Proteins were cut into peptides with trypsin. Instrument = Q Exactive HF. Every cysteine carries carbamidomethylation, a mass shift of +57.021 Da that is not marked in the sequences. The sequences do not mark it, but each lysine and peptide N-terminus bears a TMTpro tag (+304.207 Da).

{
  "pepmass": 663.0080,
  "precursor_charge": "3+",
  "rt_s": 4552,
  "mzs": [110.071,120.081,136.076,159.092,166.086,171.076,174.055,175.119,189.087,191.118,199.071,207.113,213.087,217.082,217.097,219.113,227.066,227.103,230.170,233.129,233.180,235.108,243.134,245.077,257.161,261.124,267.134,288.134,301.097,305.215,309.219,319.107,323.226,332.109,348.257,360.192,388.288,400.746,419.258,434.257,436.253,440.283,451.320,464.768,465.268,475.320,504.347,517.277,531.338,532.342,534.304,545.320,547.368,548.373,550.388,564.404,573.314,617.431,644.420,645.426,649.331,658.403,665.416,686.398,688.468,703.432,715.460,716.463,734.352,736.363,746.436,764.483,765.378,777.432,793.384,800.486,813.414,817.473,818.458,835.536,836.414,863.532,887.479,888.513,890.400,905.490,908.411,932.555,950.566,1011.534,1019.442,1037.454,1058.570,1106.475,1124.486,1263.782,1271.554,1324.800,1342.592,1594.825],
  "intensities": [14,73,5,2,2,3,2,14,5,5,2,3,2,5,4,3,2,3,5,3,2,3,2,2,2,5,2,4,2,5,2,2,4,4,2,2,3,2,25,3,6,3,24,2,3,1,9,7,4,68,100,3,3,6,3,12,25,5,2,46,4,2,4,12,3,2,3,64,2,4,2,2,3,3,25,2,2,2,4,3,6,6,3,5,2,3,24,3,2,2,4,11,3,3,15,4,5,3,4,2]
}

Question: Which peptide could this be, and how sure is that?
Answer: NLIAFSEDGSDPYVR [firm]

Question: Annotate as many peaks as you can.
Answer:
y1: 175.119
y4: 534.304
y5: 649.331
y6: 736.363
y7: 793.384
y8: 908.411
y9: 1037.454
y10: 1124.486
y11: 1271.554
y12: 1342.592
b1: 419.258
b2: 532.342
b3: 645.426
b4: 716.463
b5: 863.532
b6: 950.566
y2-NH3: 257.161
y4-NH3: 517.277
y8-H2O: 890.400
y9-H2O: 1019.442
y10-H2O: 1106.475
b6-H2O: 932.555
a2: 504.347
a3: 617.431
a4: 688.468
a5: 835.536
internal SE-CO: 189.087
internal AF-CO: 191.118
internal SE-H2O: 199.071
internal FS-CO: 207.113
internal DP: 213.087
internal SE: 217.082
internal FS-H2O: 217.097
internal AF: 219.113
internal ED-H2O: 227.066
internal PY-CO: 233.129
internal FS: 235.108
internal ED: 245.077
internal PY: 261.124
internal SED: 332.109
internal PYV: 360.192
imm. F: 120.081
imm. Y: 136.076
tag ion: 305.215